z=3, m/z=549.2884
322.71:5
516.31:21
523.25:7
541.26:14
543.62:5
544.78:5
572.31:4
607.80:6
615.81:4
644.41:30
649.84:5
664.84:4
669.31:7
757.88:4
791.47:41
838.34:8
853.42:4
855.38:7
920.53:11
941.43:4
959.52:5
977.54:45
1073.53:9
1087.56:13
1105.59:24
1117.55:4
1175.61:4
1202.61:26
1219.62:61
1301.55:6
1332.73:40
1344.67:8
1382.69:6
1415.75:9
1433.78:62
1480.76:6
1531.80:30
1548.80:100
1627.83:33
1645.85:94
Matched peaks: {"y_4+": 516.31, "y_5+ +K": 644.41, "y_5++": 322.71, "y_6+ +F": 791.47, "y_7+ +E": 920.53, "y_8+ +G": 977.54, "y_9+ +Q": 1105.59, "y_10+ +N": 1219.62, "y_11+ +L": 1332.73, "y_12+ +T": 1433.78, "y_13+ +D": 1548.80, "b_5+": 541.26, "b_6+ +Q": 669.31, "b_8+ +GE": 855.38, "y_8-H2O+": 959.52, "y_9-NH3++": 544.78, "y_10-NH3+": 1202.61, "y_12-H2O+": 1415.75, "y_13-NH3+": 1531.80, "b_5-H2O+": 523.25, "b_8-NH3+": 838.34, "precursor-NH3+++": 543.62, "precursor+": 1645.85}
Likeliest peptide: PDTLNQGEFKELVR, probability 99%
Formula: C72H116N20O24
Error: -2.3 ppm
Intensity explained: 84%
Cleavages seen: 10 of 13
Source protein: Protein S100-A9 (S100A9, P06702)
Location: 29-42
Taxon: Homo sapiens
Neutral mass: 1644.843 Da
Cleavage: one end was not made by the enzyme

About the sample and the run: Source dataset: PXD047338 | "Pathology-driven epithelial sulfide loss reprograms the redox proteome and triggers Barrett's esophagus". Biological source: Homo sapiens. Sample details: material: esophageal biopsy. Protease used: trypsin. Recorded on timsTOF Pro 2.